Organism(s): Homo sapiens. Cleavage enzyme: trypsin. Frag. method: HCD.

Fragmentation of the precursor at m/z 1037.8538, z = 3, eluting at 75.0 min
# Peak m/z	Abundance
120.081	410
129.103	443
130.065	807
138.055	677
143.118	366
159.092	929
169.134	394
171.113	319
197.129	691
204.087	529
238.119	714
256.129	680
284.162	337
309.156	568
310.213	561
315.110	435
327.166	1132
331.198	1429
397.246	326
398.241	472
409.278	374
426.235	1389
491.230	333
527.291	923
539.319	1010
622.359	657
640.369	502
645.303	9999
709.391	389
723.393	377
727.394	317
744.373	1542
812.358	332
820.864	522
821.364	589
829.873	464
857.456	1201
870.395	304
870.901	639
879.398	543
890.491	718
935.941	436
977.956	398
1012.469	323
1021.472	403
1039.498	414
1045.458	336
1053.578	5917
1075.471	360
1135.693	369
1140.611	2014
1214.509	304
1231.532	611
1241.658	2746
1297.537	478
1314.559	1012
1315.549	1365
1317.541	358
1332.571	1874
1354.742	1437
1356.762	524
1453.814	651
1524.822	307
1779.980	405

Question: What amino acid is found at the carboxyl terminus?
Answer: The residue is lysine (K).

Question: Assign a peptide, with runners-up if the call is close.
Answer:
* QEKADTQDEWTPGTAVLTSPVLVPGC(cam)PSK	high

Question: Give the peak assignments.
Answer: 129.10: y1-H2O | 143.12: internal-AV-CO | 159.09: immonium W | 169.13: internal-PV-CO | 171.11: internal-AV | 197.13: internal-PV | 238.12: internal-TPG-H2O | 256.13: internal-TPG | 284.16: internal-SPV | 310.21: internal-PVL | 315.11: internal-PGC(cam) | 327.17: internal-PGTA | 331.20: y3 | 397.25: internal-SPVL | 409.28: internal-PVLV | 426.24: internal-PGTAV | 491.23: y4 | 527.29: y10^2 | 539.32: internal-PGTAVL | 645.30: y6 | 744.37: y7 | 820.86: b15-H2O^2 | 821.36: b15-NH3^2 | 829.87: b15^2 | 857.46: y8 | 870.40: b16-H2O^2 | 870.90: b16-NH3^2 | 879.40: b16^2 | 890.49: y18^2 | 935.94: b17^2 | 977.96: b18-NH3^2 | 1021.47: b19-NH3^2 | 1045.46: b9 | 1053.58: y10 | 1140.61: y11 | 1214.51: b10-NH3 | 1231.53: b10 | 1241.66: y12 | 1314.56: b11-H2O | 1315.55: b11-NH3 | 1332.57: b11 | 1354.74: y13 | 1453.81: y14 | 1779.98: y18

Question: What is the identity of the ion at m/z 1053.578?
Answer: m/z 1053.578: y10, the last 10 residues (PVLVPGCPSK), charge 1+.

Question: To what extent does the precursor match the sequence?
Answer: Calculated m/z 1037.8483 implies an error of +5.3 ppm.

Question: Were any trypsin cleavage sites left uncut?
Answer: No cut occurred after K3, so the count is 1.

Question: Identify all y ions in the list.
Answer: y3, y4, y6, y7, y8, y10, y11, y12, y13, y14 and y18.